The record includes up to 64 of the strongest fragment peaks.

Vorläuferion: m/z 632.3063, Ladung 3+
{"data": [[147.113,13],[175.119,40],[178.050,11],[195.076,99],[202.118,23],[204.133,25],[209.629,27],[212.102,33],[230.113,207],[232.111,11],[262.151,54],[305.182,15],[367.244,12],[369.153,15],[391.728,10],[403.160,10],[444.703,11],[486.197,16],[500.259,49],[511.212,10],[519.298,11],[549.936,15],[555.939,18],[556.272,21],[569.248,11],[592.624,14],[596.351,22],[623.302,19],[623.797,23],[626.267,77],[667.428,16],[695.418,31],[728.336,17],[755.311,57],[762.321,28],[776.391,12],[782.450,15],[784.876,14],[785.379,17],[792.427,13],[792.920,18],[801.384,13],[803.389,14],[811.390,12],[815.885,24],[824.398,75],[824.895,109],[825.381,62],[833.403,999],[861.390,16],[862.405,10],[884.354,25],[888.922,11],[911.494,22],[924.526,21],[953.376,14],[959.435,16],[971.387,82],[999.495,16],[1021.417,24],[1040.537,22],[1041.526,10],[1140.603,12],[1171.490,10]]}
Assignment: TQPLRQTVSEEGC(+47.98)RSR, 90%
Modified residues: trioxidation on C13 | Chemical formula: C73H127N27O30S | Theoretical neutral mass: 1893.8963 Da | Share of listed intensity explained: 74% | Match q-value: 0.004 | Source protein: Gremlin-2 (Grem2, O88273) | Protein's organism: Mus musculus | Precursor neutral mass: 1893.897 Da
Interpreted peaks: y1 at 175.119, a2 at 202.118, y3²⁺ at 209.629, b2-H2O at 212.102, b2 at 230.113, y2 at 262.151, int PLR at 367.244, y6-H2O²⁺ at 369.153, y8²⁺ at 486.197, y14³⁺ at 555.939, y14³⁺+i at 556.272, y4 at 569.248, b5 at 596.351, y5 at 626.267, int PLRQTV at 695.418, y12²⁺ at 728.336, y6 at 755.311, y13²⁺ at 784.876, y13²⁺+i at 785.379, y14-H2O²⁺ at 824.398, y14-NH3²⁺ at 824.895, y14²⁺ at 833.403, y7 at 884.354, y15-NH3²⁺ at 888.922, b8 at 924.526, y8-H2O at 953.376, y8 at 971.387, b10 at 1140.603, y10 at 1171.490

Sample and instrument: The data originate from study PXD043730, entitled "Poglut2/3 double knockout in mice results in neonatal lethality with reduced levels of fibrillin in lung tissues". Taxonomy: Mus musculus. Digestion enzyme: trypsin. Spectra were acquired by HCD fragmentation; the instrument was Q Exactive.